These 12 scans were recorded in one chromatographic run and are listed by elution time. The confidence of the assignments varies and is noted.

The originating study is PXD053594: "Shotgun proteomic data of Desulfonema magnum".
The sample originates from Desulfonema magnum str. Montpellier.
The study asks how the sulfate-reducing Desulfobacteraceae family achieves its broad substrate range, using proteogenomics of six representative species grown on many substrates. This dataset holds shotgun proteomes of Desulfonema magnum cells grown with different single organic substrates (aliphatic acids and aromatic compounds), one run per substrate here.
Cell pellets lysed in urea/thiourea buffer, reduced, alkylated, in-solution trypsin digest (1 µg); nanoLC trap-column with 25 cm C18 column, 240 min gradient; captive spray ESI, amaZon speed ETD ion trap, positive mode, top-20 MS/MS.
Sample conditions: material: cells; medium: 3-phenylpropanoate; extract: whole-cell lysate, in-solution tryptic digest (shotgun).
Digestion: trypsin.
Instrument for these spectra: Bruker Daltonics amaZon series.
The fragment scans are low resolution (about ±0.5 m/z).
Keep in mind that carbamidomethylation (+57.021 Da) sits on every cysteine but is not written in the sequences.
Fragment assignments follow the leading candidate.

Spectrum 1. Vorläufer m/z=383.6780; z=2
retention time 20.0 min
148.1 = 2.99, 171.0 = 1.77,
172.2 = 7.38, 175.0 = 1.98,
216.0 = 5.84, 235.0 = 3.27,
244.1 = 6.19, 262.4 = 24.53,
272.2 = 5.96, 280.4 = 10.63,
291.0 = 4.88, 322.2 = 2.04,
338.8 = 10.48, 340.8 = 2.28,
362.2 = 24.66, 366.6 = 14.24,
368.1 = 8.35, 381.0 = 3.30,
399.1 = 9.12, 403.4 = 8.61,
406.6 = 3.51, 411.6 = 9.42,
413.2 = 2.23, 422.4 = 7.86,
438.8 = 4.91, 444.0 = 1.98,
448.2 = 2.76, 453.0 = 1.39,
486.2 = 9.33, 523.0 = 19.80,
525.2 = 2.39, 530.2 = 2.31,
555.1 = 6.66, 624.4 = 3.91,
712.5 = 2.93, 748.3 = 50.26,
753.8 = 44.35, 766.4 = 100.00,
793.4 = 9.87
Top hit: unknown
Observed mass: 765.341 Da

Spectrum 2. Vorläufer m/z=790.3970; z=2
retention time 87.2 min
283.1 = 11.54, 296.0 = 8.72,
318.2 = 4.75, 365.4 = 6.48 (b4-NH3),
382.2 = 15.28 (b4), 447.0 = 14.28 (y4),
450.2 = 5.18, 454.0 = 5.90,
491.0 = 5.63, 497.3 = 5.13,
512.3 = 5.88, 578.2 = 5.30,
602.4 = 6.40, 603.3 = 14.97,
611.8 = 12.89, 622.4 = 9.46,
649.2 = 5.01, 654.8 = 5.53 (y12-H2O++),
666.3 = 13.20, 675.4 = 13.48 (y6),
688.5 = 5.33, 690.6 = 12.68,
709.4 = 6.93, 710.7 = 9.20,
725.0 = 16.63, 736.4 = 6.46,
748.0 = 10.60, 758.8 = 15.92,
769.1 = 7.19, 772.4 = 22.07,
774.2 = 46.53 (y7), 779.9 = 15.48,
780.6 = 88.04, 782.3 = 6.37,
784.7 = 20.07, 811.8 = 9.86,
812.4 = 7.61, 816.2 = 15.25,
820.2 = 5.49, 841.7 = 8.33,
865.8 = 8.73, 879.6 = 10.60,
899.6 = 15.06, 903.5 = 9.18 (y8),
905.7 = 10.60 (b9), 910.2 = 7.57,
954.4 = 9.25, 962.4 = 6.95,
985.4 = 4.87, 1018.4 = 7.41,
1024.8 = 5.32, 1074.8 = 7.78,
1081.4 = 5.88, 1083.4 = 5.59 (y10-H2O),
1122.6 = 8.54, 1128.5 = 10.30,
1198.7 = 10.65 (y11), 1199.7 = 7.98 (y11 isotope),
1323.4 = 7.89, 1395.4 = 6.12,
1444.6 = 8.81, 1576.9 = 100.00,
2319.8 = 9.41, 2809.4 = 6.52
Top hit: VPGQPVVEVPMGSQR, probability 80%
Observed mass: 1578.779 Da

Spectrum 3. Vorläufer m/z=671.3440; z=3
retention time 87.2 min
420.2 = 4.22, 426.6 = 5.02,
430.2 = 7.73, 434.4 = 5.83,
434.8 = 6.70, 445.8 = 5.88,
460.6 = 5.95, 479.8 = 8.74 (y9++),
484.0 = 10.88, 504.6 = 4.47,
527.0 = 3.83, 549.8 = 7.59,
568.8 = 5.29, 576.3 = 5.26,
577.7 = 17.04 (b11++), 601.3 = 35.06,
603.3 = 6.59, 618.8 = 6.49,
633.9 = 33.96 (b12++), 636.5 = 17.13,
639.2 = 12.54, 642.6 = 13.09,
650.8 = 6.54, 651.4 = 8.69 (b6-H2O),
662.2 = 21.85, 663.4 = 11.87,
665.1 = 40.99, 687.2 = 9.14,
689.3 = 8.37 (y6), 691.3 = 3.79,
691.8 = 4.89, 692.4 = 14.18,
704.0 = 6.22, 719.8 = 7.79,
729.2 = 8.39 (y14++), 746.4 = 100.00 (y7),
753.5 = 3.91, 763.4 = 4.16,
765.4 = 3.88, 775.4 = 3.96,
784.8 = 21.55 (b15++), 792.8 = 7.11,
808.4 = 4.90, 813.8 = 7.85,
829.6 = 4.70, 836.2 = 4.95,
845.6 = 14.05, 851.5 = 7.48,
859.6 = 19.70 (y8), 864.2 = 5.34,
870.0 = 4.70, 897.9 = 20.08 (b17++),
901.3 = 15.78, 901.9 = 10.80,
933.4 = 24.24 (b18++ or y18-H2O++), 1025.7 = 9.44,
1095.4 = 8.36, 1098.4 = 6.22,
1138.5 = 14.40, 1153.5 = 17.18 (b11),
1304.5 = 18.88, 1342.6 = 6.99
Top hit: KVAEQIGAEQVLGDENIAK, probability 98%
Source protein: Aspartokinase (lysC, A0A975GLU2)
Taxon: Desulfonema magnum
Observed mass: 2011.010 Da

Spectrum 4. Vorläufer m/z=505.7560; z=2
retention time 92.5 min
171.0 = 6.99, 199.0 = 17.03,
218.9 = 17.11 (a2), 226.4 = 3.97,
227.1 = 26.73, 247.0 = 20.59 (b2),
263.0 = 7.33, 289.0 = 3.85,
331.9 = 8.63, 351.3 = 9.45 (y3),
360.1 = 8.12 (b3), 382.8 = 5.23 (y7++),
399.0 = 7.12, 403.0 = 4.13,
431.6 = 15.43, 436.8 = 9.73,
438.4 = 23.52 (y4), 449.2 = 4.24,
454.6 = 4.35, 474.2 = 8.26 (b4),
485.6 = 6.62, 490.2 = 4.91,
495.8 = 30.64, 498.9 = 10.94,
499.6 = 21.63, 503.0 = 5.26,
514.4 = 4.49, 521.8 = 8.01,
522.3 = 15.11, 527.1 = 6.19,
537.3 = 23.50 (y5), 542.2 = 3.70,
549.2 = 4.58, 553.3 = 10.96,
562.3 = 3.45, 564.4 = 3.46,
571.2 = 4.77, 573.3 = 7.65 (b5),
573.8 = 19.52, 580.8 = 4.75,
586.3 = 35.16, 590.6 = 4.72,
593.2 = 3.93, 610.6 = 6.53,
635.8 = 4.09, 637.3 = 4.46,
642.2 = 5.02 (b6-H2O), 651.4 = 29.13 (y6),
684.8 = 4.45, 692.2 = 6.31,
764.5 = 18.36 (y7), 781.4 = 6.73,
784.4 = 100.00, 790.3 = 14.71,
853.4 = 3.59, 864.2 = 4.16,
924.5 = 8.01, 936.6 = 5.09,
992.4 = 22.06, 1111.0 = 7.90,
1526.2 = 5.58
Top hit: DMINVSGFK, probability 95%
Source protein: Long-chain-fatty-acid--CoA ligase (fadD1, A0A975BR31)
Taxon: Desulfonema magnum
Observed mass: 1009.497 Da

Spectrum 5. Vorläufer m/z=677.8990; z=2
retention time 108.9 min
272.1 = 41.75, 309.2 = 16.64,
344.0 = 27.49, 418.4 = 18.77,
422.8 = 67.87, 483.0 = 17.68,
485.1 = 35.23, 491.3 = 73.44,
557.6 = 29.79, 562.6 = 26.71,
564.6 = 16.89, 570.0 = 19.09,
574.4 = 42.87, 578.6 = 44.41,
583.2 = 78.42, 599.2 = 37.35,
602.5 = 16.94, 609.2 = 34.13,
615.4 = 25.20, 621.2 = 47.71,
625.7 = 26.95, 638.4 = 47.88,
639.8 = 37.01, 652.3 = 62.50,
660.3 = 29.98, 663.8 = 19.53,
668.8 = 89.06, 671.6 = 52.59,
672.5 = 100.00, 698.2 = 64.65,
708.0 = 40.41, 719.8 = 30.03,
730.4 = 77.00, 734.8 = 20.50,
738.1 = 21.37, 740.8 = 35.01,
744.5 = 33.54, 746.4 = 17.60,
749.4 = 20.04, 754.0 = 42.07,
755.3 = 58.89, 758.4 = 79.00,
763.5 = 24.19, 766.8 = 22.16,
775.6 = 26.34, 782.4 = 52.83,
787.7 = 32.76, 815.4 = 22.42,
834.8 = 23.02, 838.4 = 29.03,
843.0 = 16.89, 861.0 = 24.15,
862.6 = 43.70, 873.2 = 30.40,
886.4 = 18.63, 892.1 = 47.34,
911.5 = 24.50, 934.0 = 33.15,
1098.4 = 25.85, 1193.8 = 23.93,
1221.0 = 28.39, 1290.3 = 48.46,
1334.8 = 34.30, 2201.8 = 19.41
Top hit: none found
Observed mass: 1353.783 Da

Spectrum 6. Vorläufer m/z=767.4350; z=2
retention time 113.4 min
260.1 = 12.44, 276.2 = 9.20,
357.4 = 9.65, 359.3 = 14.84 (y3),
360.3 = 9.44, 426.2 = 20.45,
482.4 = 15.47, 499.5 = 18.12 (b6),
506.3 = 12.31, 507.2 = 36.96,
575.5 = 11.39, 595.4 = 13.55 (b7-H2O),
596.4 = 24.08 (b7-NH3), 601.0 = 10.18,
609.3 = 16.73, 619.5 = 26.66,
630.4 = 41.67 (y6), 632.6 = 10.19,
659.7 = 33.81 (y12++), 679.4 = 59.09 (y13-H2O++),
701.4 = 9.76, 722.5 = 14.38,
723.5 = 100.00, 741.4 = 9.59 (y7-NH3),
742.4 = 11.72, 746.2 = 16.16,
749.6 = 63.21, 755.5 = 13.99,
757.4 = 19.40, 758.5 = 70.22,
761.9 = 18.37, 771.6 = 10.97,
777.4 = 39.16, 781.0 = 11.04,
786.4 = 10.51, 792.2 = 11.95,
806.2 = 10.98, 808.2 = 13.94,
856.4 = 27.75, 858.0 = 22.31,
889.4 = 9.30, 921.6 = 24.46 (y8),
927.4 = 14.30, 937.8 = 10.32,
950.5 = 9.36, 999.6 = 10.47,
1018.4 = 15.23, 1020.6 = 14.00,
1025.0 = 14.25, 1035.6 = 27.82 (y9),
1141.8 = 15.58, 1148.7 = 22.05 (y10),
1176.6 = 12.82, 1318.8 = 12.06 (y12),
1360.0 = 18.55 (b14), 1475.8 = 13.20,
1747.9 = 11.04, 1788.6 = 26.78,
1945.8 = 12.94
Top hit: TGGGILNYQGTLALR, probability 98%
Source protein: Probable pectate lyase C (dnm_012300, A0A975BHP0)
Taxon: Desulfonema magnum
Observed mass: 1532.855 Da

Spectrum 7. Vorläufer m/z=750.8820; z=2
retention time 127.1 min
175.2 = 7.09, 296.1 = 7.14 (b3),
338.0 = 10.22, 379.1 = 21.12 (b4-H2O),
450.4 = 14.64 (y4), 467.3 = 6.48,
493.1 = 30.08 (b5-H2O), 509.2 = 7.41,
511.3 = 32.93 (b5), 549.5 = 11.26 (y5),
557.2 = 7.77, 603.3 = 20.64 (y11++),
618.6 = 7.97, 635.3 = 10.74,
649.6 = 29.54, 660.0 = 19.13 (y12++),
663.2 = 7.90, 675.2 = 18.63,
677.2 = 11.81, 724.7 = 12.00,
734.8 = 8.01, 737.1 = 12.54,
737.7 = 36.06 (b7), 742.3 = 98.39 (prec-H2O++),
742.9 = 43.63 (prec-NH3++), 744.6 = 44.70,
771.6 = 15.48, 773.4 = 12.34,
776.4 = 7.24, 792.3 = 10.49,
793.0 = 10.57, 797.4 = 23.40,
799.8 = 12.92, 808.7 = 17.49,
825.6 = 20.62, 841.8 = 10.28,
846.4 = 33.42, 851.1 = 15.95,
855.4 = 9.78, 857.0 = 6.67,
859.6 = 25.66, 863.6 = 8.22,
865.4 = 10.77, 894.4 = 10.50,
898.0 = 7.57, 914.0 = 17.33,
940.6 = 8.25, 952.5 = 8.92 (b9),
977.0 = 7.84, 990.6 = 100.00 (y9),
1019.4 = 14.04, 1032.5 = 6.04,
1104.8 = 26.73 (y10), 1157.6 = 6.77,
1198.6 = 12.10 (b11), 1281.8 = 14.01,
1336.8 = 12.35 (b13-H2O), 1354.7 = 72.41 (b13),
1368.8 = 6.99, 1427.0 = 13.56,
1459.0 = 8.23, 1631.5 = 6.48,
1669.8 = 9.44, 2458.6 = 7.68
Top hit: [Gln->pyro-Glu]-QAITNPENTVFGVK, probability 90%
Source protein: Chaperone protein DnaK (dnaK, A0A975BRW0)
Taxon: Desulfonema magnum
Observed mass: 1499.749 Da

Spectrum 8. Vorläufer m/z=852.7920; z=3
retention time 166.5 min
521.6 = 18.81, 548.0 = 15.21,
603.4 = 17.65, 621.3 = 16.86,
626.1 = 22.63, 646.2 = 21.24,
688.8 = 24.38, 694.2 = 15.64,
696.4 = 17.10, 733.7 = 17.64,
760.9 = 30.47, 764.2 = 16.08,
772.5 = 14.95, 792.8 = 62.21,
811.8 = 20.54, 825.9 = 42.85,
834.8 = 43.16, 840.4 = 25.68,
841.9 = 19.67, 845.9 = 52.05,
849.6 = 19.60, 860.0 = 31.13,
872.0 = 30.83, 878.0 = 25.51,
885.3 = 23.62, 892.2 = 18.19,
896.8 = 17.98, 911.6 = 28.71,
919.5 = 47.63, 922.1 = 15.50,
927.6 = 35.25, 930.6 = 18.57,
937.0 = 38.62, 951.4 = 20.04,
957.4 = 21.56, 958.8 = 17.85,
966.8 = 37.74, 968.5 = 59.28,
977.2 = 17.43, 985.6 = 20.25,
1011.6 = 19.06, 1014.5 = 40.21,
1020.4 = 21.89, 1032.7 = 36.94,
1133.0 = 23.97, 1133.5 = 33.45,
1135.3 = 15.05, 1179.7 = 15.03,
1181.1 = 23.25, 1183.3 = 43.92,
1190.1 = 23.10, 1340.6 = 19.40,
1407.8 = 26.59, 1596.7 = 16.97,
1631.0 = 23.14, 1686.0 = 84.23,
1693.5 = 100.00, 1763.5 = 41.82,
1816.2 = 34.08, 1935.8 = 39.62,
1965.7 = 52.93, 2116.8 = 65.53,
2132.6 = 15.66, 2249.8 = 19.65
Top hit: no reliable match
Observed mass: 2555.354 Da

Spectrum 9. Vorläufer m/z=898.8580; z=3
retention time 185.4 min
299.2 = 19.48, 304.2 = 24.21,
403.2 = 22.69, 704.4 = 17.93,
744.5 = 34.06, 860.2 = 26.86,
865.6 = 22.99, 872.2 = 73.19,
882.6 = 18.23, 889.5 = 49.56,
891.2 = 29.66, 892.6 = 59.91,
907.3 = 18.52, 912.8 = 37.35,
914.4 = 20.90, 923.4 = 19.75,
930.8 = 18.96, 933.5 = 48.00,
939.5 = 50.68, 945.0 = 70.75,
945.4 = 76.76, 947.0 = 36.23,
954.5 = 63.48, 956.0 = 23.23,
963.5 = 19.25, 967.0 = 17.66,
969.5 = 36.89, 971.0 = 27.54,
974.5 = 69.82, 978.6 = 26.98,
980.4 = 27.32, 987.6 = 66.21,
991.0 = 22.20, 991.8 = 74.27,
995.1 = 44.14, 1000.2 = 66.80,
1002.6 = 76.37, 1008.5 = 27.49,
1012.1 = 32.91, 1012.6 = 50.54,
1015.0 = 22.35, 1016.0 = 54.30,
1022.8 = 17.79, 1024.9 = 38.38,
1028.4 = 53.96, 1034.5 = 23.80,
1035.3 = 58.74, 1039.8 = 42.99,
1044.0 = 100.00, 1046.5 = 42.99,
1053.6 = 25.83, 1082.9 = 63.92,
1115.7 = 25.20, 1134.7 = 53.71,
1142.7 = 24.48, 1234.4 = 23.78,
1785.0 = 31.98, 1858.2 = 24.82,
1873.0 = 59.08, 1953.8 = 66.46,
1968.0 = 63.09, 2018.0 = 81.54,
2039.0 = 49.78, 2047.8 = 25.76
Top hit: unknown
Observed mass: 2693.552 Da

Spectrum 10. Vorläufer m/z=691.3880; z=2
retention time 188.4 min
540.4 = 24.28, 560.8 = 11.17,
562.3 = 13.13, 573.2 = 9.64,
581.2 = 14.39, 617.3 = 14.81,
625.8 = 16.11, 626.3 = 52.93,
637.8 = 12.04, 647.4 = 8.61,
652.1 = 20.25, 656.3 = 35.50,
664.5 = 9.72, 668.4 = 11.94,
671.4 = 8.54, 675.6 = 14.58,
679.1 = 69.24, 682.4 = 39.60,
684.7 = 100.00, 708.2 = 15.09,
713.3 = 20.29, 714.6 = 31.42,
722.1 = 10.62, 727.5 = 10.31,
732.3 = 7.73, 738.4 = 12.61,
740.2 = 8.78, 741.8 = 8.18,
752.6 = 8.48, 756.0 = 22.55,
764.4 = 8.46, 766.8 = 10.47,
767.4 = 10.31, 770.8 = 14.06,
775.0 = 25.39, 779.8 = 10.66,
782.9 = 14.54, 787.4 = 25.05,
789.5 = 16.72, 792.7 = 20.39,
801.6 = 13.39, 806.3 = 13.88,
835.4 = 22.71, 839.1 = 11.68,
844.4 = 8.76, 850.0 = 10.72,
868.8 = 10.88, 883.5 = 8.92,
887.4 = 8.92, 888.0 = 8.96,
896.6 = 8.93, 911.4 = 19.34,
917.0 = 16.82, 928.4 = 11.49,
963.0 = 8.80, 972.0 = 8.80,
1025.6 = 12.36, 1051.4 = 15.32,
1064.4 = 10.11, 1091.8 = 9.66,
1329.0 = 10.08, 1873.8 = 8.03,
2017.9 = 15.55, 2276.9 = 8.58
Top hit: unidentified
Observed mass: 1380.761 Da

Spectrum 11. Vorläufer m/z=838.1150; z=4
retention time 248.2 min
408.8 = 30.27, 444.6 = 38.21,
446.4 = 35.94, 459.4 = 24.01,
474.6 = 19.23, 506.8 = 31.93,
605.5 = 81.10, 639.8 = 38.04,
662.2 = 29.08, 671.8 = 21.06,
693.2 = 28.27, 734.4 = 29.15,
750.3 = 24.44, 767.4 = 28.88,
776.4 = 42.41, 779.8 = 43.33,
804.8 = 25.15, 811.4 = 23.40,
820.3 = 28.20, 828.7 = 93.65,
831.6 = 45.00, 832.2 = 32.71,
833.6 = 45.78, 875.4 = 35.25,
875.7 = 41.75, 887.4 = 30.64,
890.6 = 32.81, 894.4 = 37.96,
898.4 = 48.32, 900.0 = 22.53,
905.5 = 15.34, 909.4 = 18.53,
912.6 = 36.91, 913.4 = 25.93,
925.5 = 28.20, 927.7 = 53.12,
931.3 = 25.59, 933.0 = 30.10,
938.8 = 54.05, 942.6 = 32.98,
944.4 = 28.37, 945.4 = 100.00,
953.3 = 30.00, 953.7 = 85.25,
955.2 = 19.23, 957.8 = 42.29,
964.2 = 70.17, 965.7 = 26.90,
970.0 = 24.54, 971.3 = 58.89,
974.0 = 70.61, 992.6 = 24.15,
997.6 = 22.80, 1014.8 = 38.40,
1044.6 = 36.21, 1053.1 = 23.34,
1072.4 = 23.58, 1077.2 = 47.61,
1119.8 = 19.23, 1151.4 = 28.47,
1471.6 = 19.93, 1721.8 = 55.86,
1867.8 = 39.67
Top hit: not identified
Observed mass: 3348.431 Da

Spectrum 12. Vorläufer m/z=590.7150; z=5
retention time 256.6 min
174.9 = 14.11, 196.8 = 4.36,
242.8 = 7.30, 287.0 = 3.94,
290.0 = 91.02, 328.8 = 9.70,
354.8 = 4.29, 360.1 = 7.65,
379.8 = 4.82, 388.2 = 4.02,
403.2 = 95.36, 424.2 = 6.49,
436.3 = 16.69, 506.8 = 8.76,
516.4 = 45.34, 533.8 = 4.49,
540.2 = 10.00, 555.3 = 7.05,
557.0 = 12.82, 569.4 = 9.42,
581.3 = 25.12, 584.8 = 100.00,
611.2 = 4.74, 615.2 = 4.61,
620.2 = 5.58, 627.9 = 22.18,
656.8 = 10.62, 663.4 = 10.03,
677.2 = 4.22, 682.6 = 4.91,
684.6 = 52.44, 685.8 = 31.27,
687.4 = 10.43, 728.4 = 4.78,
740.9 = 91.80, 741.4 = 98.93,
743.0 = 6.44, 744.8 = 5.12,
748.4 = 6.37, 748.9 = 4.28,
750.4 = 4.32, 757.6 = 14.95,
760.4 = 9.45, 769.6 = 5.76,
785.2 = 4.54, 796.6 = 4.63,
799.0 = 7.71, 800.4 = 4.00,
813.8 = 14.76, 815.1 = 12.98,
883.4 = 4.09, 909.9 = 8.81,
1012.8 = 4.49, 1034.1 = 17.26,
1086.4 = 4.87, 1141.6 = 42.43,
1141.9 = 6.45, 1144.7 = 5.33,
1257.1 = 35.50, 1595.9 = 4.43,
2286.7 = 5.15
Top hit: not identified
Observed mass: 2948.539 Da